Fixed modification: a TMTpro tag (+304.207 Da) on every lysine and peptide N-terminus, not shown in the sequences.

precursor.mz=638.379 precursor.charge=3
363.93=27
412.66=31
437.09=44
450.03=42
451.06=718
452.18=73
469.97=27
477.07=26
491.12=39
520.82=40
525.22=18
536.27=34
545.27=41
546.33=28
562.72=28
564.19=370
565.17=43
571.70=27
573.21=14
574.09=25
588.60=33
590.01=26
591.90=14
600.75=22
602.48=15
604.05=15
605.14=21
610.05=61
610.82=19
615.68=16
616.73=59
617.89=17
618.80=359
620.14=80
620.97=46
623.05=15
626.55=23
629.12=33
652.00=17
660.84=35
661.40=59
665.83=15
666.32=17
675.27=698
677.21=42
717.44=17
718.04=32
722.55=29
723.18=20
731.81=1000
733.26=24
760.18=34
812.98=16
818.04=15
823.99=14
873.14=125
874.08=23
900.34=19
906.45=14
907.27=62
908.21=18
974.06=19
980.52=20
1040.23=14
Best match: QVDIITDM[Oxidation]LIK (99%)
PTMs: oxidation on M8
Chemical formula: C73[13C]14H151N15[15N]4O25S
Explained intensity: 73%
Backbone bonds with an ion: 6 of 10
Measured neutral mass: 1912.115 Da
Residues the ladder does not order: Q1-I4, D7-M8
Peak assignments: y1 451.06; y2 564.19; y3 677.21; y5^2 469.97; y6^2 520.82; b4 760.18; b5 873.14; b5^2 437.09; b8^2 618.80; b9^2 675.27; b10^2 731.81; b3-H2O 629.12; y1 13C 452.18; y2 13C 565.17; b5 13C 874.08

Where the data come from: Sample from Bacillus phage SPO1. The study asks which proteins in Bacillus phage SPO1-infected cell lysate bind the bacterial immune signal 3′3′-cGAMP, as part of discovering the anti-CBASS protein Acb4. Lysates were incubated with buffer, 3′3′-cGAMP or 3′3′-cGG, heated across a temperature gradient, and the soluble proteins were compared by TMT-multiplexed proteome integral solubility alteration (PISA) proteomics. The digest was prepared with trypsin. Fragment spectra were generated by CID and measured on Orbitrap Eclipse. Fragments were measured at unit resolution, so match them within 0.5 m/z.